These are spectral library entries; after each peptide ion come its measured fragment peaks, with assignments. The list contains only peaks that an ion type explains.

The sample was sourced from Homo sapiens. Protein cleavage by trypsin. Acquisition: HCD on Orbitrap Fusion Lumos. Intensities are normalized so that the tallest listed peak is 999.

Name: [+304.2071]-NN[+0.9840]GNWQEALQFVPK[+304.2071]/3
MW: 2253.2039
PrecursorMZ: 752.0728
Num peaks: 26
120.080 60 imm. F
159.091 123 imm. W
185.128 23 internal AL
242.149 68 internal LQ
248.139 30 internal QF-CO
258.108 92 internal QE
274.690 60 y2++
276.134 34 internal QF
305.214 67 intact tag
315.144 37 internal WQ
329.145 36 internal QEA
419.257 74 b1
444.186 26 internal WQE
451.319 273 y1
534.284 115 b2
548.372 999 y2
591.305 48 b3
647.440 92 y3
705.348 322 b4
794.507 48 y4
863.431 61 a5
891.426 257 b5
1019.483 99 b6
1148.526 94 b7
1219.563 151 b8
1332.645 52 b9
Match confidence: 98%